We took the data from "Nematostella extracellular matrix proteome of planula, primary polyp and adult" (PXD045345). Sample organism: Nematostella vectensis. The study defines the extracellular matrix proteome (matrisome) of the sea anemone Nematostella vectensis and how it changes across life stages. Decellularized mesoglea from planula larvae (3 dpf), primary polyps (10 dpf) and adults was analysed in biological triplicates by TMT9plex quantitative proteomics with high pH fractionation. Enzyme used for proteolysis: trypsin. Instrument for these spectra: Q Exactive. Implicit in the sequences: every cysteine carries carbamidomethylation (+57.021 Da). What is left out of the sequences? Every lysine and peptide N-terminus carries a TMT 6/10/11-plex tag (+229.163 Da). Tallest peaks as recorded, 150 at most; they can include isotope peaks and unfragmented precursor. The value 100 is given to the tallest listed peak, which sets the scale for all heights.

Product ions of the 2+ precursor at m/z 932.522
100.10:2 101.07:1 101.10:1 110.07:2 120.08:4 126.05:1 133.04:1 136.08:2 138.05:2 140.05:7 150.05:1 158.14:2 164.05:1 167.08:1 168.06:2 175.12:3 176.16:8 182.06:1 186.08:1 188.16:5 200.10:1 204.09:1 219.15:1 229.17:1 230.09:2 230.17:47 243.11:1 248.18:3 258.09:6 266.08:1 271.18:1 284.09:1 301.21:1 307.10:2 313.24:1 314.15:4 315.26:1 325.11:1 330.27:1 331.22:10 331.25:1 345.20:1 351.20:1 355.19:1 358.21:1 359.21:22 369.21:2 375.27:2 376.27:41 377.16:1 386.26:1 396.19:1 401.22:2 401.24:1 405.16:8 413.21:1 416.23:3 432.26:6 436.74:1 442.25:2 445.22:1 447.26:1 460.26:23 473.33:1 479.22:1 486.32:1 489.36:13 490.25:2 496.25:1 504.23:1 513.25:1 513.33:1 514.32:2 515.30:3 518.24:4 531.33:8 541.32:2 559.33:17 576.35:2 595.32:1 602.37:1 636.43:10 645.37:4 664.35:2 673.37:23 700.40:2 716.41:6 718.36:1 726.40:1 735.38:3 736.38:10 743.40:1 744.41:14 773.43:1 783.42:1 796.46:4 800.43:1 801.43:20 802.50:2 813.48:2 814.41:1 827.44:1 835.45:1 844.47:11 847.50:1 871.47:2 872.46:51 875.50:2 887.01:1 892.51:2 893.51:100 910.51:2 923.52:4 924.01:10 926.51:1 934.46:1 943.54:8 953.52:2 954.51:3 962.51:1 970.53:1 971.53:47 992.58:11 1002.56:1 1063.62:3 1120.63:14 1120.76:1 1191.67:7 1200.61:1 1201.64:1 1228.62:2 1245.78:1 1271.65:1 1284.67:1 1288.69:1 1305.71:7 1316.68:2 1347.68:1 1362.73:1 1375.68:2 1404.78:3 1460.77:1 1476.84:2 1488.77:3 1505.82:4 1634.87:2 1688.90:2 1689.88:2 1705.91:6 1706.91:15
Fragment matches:
immonium F	120.08
immonium C(cam)	133.04
int(AGA)	200.10
int(PC-CO)	230.09
tag ion	230.17
int(NAG)	243.11
int(PC)	258.09
int(NAGA)	314.15
a1	331.22
b1	359.21
y1	376.27
int(PCF)	405.16
a2	432.26
b2-H2O	442.25
b2	460.26
y2	489.36
int(VPCF)	504.23
int(PCFI)	518.24
a3	531.33
b3-H2O	541.32
b3	559.33
y3	636.43
a4	645.37
b4	673.37
a5	716.41
b5-H2O	726.40
b5	744.41
a6	773.43
b6-H2O	783.42
y4	796.46
b6	801.43
a7	844.47
b7	872.46
y5	893.51
precursor-H2O++	923.52
precursor-NH3++	924.01
a8	943.54
b8-H2O	953.52
b8-NH3	954.51
b8	971.53
y6	992.58
y7	1063.62
y8	1120.63
y9	1191.67
a10	1200.61
b10	1228.62
y10-NH3	1288.69
y10	1305.71
a11	1347.68
b11	1375.68
y11	1404.78
a12	1460.77
b12	1488.77
y12	1505.82
Peptide candidates:
1) ETVNAGAVPCFIK (confidence 99%)
Modified residues: only the fixed ones
Chemical formula: C78[13C]8H140N18[15N]2O23S
Calculated monoisotopic mass: 1863.0330 Da
Intensity explained: 78%
Bond coverage: 12 of 12
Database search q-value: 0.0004
Protein match: Importin subunit alpha (NEMVEDRAFT_v1g169201, A7SD78)
Precursor neutral mass: 1863.029 Da